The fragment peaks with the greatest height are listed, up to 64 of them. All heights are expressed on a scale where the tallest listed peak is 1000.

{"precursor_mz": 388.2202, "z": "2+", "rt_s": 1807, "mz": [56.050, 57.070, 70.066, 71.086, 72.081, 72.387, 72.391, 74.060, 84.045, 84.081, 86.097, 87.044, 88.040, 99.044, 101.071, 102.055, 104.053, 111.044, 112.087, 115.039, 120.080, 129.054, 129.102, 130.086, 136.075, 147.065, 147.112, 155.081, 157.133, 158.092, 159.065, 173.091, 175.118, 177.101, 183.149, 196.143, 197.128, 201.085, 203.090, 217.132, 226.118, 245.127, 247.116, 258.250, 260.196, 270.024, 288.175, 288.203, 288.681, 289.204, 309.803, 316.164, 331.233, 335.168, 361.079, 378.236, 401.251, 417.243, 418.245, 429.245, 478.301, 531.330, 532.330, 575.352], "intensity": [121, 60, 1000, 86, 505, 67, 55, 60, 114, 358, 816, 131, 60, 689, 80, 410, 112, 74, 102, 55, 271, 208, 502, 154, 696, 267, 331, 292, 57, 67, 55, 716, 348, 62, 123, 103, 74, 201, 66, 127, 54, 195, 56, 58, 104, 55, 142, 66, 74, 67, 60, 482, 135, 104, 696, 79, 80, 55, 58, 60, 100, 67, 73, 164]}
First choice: AEPFAIK 98%
Modifications: none; Calculated monoisotopic mass: 774.4276 Da; Error: -2.2 ppm; Matched intensity: 46%; Bond coverage: 5 of 6; Organism: Nitrospira moscoviensis; Observed mass: 774.426 Da; Residues whose order the peaks leave open: A1-E2
Marked peaks: P immonium at 70.07, L/I immonium at 86.10, a2 at 173.09, y1-H2O at 129.10, internal PFA at 316.16, E immonium at 102.06, K-NH3 immonium at 84.08, y1 at 147.11, F immonium at 120.08, b2 at 201.09, y5 at 575.35, y1-NH3 at 130.09, y3 at 331.23, E-H2O immonium at 84.05, y2 at 260.20, y4 at 478.30, internal PFAI at 429.25

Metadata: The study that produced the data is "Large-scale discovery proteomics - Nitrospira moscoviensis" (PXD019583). The biological source of the sample is Nitrospira moscoviensis. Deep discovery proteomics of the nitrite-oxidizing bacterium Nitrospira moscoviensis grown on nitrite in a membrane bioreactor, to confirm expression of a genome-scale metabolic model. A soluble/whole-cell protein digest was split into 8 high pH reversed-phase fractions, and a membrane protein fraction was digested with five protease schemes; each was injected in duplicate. Digestion of the proteins employed trypsin. Which instrument? Q Exactive.